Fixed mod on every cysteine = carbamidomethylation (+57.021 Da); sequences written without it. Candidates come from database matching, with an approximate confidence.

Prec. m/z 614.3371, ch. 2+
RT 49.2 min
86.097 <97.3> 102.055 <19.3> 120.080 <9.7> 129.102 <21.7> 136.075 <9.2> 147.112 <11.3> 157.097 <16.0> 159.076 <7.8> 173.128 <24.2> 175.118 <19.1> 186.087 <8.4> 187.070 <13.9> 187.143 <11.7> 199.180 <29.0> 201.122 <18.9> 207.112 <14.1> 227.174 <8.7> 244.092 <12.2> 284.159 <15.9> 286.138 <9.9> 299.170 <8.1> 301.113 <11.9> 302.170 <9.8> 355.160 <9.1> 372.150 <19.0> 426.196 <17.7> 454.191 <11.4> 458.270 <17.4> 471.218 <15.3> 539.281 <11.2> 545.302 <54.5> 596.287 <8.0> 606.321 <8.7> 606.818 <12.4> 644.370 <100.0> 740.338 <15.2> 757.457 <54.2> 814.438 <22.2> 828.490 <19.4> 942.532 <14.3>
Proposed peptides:
1. VGENAIVSPVSR | 99%
Elemental formula: C52H90N16O18; Calculated monoisotopic mass: 1226.6619 Da; Precursor error: -1.8 ppm; Explained intensity: 69%; Bond coverage: 8 of 11; Protein match: BAR/IMD domain-containing adapter protein 2-like 1 (BAIAP2L1, A0A671W163); Location: 58-69; Species: Sparus aurata; Neutral mass: 1226.660 Da; Order not shown by the fragments: V1-G2, P9-S11
Assignments: [(644.370, "y6"), (86.097, "immonium L/I"), (545.302, "y5"), (757.457, "y7"), (129.102, "a2"), (828.490, "y8"), (102.055, "immonium E"), (175.118, "y1"), (372.150, "internal GENA"), (458.270, "y4"), (157.097, "b2"), (284.159, "internal VSP"), (471.218, "b5"), (942.532, "y9"), (187.070, "internal GE"), (244.092, "internal EN"), (301.113, "internal GEN"), (454.191, "b5-NH3"), (286.138, "b3"), (186.087, "internal NA"), (299.170, "internal NAI"), (159.076, "internal GE-CO")]

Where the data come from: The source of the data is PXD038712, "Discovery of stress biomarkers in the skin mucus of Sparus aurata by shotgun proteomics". Species of origin: Sparus aurata. The sample: material: skin mucus; treatment: hypoxia. Digestion of the proteins employed trypsin. Source instrument: Q Exactive.